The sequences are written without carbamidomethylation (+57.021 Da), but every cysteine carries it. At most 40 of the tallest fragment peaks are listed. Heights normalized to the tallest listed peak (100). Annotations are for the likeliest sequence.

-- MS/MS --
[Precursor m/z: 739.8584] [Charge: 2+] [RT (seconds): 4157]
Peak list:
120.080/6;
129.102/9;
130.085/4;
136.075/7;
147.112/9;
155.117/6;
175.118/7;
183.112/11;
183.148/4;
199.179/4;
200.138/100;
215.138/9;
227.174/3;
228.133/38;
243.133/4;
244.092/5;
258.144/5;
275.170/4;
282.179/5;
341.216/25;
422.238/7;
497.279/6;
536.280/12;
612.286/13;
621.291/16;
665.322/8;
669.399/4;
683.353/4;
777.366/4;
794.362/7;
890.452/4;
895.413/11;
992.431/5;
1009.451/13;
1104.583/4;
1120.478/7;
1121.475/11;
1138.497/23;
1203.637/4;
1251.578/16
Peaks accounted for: 120.080 (F immonium) | 129.102 (y1-H2O) | 130.085 (y1-NH3) | 147.112 (y1) | 199.179 (int(LI-CO)) | 200.138 (a2) | 215.138 (int(IE-CO)) | 227.174 (int(LI)) | 228.133 (b2) | 243.133 (int(IE)) | 244.092 (int(EN)) | 258.144 (y2-NH3) | 275.170 (y2) | 341.216 (b3) | 422.238 (y3) | 536.280 (y4) | 665.322 (y5) | 794.362 (y6) | 895.413 (y7) | 992.431 (y8-NH3) | 1009.451 (y8) | 1120.478 (y9-H2O) | 1121.475 (y9-NH3) | 1138.497 (y9) | 1251.578 (y10)
ID: NLIENTEENFQK - 99%
Mods: none; Monoisotopic mass: 1477.7049 Da; Precursor mass error: -1.8 ppm; Precursor neutral mass: 1477.702 Da; Residues the ladder does not order: N1-L2

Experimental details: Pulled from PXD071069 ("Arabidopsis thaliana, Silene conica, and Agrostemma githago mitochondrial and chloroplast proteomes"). Experimental condition: organism: Arabidopsis thaliana; strain: Col-0; material: purified chloroplasts from rosette leaves; time: about 9 weeks after sowing; medium: potting mix, short day (10 h light); extract: PreOmics iST lysis, S-trap tryptic digest. Enzymatic digestion was performed using trypsin. Instrument used: Q Exactive HF. Fragmentation used: HCD.